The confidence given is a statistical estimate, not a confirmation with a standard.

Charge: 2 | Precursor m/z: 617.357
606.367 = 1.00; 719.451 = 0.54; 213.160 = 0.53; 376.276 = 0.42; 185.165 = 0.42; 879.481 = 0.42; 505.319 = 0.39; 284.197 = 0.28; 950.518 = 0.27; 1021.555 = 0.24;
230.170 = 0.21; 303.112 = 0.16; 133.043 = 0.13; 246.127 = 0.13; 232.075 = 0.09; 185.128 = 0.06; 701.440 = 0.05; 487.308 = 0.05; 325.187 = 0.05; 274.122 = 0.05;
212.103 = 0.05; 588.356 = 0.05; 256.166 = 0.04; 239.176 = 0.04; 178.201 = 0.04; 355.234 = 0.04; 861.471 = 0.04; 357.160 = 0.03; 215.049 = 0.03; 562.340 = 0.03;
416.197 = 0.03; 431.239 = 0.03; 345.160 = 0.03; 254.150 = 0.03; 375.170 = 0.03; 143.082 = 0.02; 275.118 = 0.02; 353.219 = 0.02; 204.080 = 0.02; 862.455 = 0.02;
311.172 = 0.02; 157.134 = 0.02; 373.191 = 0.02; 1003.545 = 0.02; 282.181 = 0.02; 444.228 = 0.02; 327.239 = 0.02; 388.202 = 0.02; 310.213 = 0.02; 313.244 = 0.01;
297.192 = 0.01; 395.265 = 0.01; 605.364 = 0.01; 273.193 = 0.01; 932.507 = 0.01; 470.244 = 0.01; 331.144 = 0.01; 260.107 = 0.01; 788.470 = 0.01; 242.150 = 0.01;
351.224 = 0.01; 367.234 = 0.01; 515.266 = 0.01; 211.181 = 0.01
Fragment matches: 133.043 -> immonium C(cam); 143.082 -> internal AA; 157.134 -> internal LA-CO; 185.128 -> internal LA; 185.165 -> a2; 204.080 -> internal AC[Carbamidomethyl]-CO; 213.160 -> b2; 230.170 -> cleaved tag; 232.075 -> internal AC[Carbamidomethyl]; 246.127 -> internal C[Carbamidomethyl]L-CO; 256.166 -> internal LAA; 274.122 -> internal C[Carbamidomethyl]L; 284.197 -> b3; 303.112 -> internal AAC[Carbamidomethyl]; 327.239 -> a4; 345.160 -> internal AC[Carbamidomethyl]L; 351.224 -> y4-H2O++; 355.234 -> b4; 357.160 -> internal C[Carbamidomethyl]LT-H2O; 375.170 -> internal C[Carbamidomethyl]LT; 376.276 -> y1; 416.197 -> internal LAAC[Carbamidomethyl]; 431.239 -> y5-H2O++; 487.308 -> y2-H2O; 505.319 -> y2; 515.266 -> b5; 588.356 -> y3-H2O; 606.367 -> y3; 701.440 -> y4-H2O; 719.451 -> y4; 861.471 -> y5-H2O; 862.455 -> y5-NH3; 879.481 -> y5; 932.507 -> y6-H2O; 950.518 -> y6; 1003.545 -> y7-H2O; 1021.555 -> y7
Proposed peptides:
1. VLAAC[Carbamidomethyl]LTEK[TMT6plex] 0.99
PTMs: carbamidomethylation on C5 and a TMT 6/10/11-plex tag on K9
Intensity explained: 91%
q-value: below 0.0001
Precursor neutral mass: 1232.699 Da

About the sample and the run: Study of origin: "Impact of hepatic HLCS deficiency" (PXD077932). The sample material stems from Mus musculus. Recorded for this sample: run type: fraction series; material: liver; genotype: Hlcs floxed; time: 24 h fasted; tmt mix: eGFP-injected control and iCre-injected Hlcs liver knockout; fraction: 13. The digesting enzyme was trypsin. MS/MS on Orbitrap Fusion Lumos, fragmentation by HCD.